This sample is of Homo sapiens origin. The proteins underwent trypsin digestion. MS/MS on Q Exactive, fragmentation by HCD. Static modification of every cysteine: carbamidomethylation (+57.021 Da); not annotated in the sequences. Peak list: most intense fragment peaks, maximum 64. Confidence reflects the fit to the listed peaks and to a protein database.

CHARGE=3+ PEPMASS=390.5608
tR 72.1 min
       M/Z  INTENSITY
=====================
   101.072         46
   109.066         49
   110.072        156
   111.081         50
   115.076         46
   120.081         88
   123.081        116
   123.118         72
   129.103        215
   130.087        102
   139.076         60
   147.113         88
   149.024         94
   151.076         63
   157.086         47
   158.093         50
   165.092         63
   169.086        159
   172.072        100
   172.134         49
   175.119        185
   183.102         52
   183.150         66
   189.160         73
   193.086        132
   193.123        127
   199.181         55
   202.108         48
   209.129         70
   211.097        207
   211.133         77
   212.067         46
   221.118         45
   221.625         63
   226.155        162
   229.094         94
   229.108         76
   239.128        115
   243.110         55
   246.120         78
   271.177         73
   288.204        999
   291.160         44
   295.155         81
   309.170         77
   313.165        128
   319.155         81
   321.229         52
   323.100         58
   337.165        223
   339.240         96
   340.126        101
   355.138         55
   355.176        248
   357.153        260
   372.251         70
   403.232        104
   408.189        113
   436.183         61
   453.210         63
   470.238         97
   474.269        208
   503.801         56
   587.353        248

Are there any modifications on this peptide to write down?
No modifications to list.

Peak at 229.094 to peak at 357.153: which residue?
Spacing 128.059 -> glutamine (Q), residue mass 128.059.

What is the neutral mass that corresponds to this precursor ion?
Applying (m/z − 1.00728) × 3 yields 1168.661 Da.

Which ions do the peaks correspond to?
175.119 y1 | 288.204 y2 | 403.232 y3 | 474.269 y4 | 587.353 y5 | 172.072 b2 | 229.094 b3 | 357.153 b4 | 470.238 b5 | 158.093 y1-NH3 | 271.177 y2-NH3 | 212.067 b3-NH3 | 340.126 b4-NH3 | 453.210 b5-NH3 | 243.110 int. GGQ | 101.072 Imm-Q

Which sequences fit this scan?
NGGQILIADLR (almost certain, 99%)